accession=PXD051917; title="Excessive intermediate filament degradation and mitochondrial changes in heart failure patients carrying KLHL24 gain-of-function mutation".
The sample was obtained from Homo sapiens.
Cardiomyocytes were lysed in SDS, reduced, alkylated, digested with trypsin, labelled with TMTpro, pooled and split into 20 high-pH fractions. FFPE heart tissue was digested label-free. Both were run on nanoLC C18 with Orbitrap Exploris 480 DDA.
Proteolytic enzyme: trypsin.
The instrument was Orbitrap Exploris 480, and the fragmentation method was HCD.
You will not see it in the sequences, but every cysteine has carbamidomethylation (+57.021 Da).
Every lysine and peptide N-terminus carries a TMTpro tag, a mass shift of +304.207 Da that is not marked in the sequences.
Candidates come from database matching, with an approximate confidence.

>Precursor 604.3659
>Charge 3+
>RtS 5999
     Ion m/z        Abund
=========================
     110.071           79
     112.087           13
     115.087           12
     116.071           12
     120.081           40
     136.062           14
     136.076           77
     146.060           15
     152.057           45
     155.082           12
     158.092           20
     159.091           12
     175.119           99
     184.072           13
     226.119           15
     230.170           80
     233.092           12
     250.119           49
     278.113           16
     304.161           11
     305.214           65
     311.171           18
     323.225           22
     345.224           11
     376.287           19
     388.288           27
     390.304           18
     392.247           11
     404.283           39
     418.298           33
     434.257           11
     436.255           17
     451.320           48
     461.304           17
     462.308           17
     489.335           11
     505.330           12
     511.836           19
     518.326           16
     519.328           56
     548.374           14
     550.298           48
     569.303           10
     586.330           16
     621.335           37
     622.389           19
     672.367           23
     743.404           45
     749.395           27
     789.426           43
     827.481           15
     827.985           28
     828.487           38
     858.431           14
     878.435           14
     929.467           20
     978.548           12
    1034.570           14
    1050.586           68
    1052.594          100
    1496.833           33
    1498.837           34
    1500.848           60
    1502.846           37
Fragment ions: y1+ (175.119), whole tag (305.214), y6+ (789.426), imm(F) (120.081), b1+ (404.283), y1-NH3+ (158.092), a1+ (376.287), b3++ (511.836), y3++ (226.119), imm(R-NH3) (112.087), imm(W) (159.091), y2+ (304.161)
Assignment: VWKPQLFER (near certain)
Modified residues: only the fixed ones
Theoretical neutral mass: 1810.0751 Da
Bond coverage: 5 of 8
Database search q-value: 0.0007
Source protein: Large ribosomal subunit protein bL28m (MRPL28, Q13084)
Residues: 104-112
Observed mass: 1810.076 Da
Order not fixed by the main ion series: W2-K3, P4-L6